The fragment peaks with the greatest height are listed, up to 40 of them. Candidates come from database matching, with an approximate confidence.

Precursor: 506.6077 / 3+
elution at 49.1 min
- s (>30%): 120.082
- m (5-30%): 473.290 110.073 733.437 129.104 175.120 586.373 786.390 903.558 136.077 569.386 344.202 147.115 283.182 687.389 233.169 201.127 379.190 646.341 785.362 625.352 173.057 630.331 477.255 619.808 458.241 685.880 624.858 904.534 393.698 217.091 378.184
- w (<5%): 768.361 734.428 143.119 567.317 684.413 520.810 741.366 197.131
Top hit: FNESHGIFLGLQR, confident, 99%
PTMs: none | Formula: C69H104N20O19 | Calculated mass: 1516.7787 Da | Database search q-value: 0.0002 | Protein match: Nuclear pore complex protein Nup85 (NUP85, Q9BW27) | Protein's organism: Homo sapiens
Fragment ions:
120.082	immonium F
473.290	y4
110.073	immonium H
733.437	y6
175.120	y1
586.373	y5
903.558	y8
785.362	b7
685.880	y12++
520.810	y9++

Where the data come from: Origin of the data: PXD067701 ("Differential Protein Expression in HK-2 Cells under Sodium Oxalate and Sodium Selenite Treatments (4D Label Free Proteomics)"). Sample source (organism): Homo sapiens. Protease used: trypsin. Data were collected with HCD fragmentation on Q Exactive.